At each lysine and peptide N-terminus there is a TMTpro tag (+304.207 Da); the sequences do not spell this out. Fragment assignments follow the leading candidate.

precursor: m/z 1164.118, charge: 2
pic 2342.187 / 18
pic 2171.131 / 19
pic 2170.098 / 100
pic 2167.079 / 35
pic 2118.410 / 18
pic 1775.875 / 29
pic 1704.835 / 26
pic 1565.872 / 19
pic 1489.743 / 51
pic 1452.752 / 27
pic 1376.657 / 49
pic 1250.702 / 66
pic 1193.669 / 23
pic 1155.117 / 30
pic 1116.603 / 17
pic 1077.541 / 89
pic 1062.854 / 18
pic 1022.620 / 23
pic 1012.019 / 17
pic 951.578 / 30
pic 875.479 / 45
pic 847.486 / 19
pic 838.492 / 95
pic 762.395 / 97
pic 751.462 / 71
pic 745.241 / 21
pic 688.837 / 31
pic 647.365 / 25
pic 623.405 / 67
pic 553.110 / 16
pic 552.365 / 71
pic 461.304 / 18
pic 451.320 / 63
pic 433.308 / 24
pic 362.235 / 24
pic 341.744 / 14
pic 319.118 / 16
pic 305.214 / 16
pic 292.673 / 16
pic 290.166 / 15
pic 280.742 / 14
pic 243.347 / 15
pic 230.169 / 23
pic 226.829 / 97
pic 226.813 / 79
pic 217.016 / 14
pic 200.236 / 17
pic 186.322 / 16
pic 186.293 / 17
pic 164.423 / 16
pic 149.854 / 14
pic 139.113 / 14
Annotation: intact tag (305.214), b1 (362.235), a2 (433.308), y1 (451.320), b2 (461.304), y2 (552.365), y3 (623.405), b4 (647.365), y5 (751.462), b5 (762.395), y6 (838.492), a6 (847.486), b6 (875.479), y7 (951.578), y8 (1022.620), b8 (1077.541), parent-H2O²⁺ (1155.117), y10 (1193.669), y11 (1250.702), b12 (1376.657), y13 (1452.752), b13 (1489.743), b16 (1704.835), b17 (1775.875)
Leading candidate: GVGEDISDGGNAISGAATK - 0.99
Modifications: only the fixed ones | Theoretical neutral mass: 2326.2262 Da | Share of listed intensity explained: 60% | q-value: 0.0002 | Measured neutral mass: 2326.221 Da | Residues whose order the peaks leave open: G3-E4, S7-D8, G10-N11, G15-A16

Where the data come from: Protein digestion was performed with trypsin. The mass spectrometer was Orbitrap Fusion Lumos.